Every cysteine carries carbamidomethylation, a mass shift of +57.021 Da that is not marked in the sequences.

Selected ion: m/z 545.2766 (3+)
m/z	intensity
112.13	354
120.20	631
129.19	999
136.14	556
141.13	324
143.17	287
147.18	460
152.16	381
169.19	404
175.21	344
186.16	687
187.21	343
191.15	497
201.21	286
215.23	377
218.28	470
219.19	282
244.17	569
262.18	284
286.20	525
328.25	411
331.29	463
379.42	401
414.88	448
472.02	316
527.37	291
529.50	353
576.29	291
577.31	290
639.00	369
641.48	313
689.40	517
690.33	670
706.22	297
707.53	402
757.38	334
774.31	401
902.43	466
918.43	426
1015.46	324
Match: ANATAW[Trp->Kynurenin]LKDNPETAK (high, 85%); else none of these (very low, 15%)
Modified residues: oxidation to kynurenine on W6
Chemical formula: C70H112N20O25
Calculated mass: 1632.8107 Da
Matched intensity: 31%
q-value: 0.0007
Protein: Protein RecA (recA, P0A7G8)
Protein positions: 304-318
Organism: Escherichia coli
Labelled peaks: 147.18 y1 | 218.28 y2 | 774.31 y7 | 902.43 y8 | 1015.46 y9 | 639.00 y11++ | 689.40 y12++ | 186.16 b2 | 201.21 y2-NH3 | 527.37 y5-H2O | 129.19 y1-H2O or b3++

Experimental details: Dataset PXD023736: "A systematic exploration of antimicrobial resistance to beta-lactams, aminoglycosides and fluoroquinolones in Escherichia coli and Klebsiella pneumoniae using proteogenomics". This one is from Escherichia coli. Recorded for this sample: material: cell pellet; medium: Mueller-Hinton II broth; time: overnight culture. For digestion, trypsin was used. MS/MS on Orbitrap Fusion Lumos, fragmentation by HCD. Fragment masses are of low resolution, good to about 0.5 m/z.